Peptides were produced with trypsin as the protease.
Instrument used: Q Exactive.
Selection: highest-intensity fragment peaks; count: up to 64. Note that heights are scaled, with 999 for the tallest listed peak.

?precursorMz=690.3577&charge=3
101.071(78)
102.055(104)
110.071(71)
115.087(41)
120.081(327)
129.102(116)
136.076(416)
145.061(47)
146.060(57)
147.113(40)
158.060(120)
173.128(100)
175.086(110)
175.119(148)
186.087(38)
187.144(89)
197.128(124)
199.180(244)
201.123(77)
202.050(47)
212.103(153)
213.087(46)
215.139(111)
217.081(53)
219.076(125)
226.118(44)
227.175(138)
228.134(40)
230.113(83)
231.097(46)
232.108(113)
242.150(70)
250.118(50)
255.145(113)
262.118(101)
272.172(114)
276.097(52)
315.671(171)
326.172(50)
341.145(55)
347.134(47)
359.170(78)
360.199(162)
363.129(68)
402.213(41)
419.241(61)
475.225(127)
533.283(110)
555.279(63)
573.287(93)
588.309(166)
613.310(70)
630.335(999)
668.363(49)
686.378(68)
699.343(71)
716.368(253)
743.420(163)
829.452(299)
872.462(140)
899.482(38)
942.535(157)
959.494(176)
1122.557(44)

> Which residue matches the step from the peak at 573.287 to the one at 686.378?
The distance between the peaks is 113.091, which fits the residue mass of leucine or isoleucine (L/I), 113.084.

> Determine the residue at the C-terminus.
Arginine, written R.

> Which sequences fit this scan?
1. LTETQIFNYSEIPNFPR | high

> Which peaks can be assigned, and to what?
ion	m/z
Q immonium	101.071
E immonium	102.055
F immonium	120.081
Y immonium	136.076
y1	175.119
a2	187.144
b2-H2O	197.128
int PN	212.103
int TE-H2O	213.087
b2	215.139
int SE	217.081
int TQ	230.113
int TE	231.097
int QI	242.150
y2-NH3	255.145
int FN	262.118
y2	272.172
y5++	315.671
b3-H2O	326.172
int PNF	359.170
y3-NH3	402.213
y3	419.241
y4	533.283
b5-H2O	555.279
b5	573.287
y5-NH3	613.310
y5	630.335
b6-H2O	668.363
b6	686.378
y6	743.420
y7	872.462
y8	959.494
y9	1122.557

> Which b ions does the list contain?
b2, b5 and b6.

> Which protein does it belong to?
Purine nucleoside phosphorylase (PNP, A0A8D2CDT2), residues 57 to 73.

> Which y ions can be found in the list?
y1, y2, y3, y4, y5, y6, y7, y8 and y9.